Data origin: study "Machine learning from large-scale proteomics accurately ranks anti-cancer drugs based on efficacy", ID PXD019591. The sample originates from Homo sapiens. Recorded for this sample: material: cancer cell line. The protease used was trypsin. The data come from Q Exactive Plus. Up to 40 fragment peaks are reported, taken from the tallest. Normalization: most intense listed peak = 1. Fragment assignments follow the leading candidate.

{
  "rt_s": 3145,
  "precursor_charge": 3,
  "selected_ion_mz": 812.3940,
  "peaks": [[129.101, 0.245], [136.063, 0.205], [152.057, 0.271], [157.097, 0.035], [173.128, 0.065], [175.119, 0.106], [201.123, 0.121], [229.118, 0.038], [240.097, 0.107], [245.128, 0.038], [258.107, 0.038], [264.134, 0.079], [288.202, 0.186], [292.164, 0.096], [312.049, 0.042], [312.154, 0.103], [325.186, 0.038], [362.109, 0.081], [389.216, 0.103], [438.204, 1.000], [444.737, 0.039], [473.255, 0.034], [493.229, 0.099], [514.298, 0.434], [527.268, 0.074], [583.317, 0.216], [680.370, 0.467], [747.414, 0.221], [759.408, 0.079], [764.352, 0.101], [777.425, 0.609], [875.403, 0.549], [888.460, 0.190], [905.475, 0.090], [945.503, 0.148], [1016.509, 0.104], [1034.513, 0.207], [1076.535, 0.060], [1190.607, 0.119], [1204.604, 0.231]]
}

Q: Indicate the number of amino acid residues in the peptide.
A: Residues: 21.

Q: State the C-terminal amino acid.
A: It is arginine (R).

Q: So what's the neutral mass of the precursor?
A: 2434.160 Da, which is the difference m/z − 1.00728 multiplied by 3.

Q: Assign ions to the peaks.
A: 175.12 [y1 +R]; 288.20 [y2 +L]; 514.30 [y4 +PE]; 875.40 [y7 +PPS[Phospho]]; 438.20 [y7(2+)]; 201.12 [b2 +IS]; 493.23 [b4 +EY]; 945.50 [b8]; 473.26 [b8(2+)]; 1076.54 [b9 +M]; 1204.60 [b11 +AG]; 583.32 [y5-H3PO4]; 292.16 [y5-H3PO4(2+)]; 680.37 [y6-H3PO4]; 777.43 [y7-H3PO4]; 389.22 [y7-H3PO4(2+)]; 905.48 [y8-H3PO4]; 1190.61 [y11-H3PO4]; 312.15 [b3-H2O]; 173.13 [a2]; 129.10 [internal-GV-CO]; 157.10 [internal-GV]; 229.12 [internal-VE]; 240.10 [internal-EQ-H2O]; 258.11 [internal-EQ]; 325.19 [internal-PLN]; 362.11 [internal-PPS[Phospho]]; 527.27 [internal-PLNMA]

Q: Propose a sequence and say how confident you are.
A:
* ISEYKPLNMAGVEQPPS[Phospho]PELR, 0.99

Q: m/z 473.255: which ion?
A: m/z 473.255 is assigned as b8(2+), that is, the first 8 residues (ISEYKPLN), charge 2+.

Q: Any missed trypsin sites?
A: It has none.

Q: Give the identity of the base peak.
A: That's y7(2+) at m/z 438.204, in other words the last 7 residues (PPSPELR), charge 2+.

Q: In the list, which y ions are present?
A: y1, y2, y4 and y7.